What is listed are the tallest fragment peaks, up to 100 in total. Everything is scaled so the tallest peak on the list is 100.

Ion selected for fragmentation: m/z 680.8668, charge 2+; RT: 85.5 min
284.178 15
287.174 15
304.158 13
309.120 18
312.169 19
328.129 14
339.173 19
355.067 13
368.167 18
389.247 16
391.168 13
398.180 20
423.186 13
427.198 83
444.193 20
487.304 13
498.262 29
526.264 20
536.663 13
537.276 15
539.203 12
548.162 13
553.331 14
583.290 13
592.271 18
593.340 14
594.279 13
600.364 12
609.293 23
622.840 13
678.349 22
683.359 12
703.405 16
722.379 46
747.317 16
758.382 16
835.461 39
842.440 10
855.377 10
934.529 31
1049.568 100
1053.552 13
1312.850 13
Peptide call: [Delta:H(2)C(2)]-VWDVLLFEGTR [85%]; or anything else [15%]
Theoretical neutral mass: 1359.7187 Da; Error: +0.3 ppm; Share of listed intensity explained: 44%; Order not shown by the fragments: V1-W2, F7-R11
Fragment ions:
| m/z | ion |
|---|---|
| 1049.57 | y9 |
| 427.20 | b3 |
| 722.38 | y6 |
| 835.46 | y7 |
| 934.53 | y8 |
| 609.29 | y5 |
| 526.26 | b4 |
| 312.17 | b2 |
| 592.27 | y5-17 |
| 284.18 | a2 |

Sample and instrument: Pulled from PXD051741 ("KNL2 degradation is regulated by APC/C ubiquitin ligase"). The origin of the sample is Arabidopsis thaliana. Experimental condition: extract: IgG bead affinity purification, in-gel tryptic digest. The digesting enzyme was trypsin. For these measurements the instrument was maXis.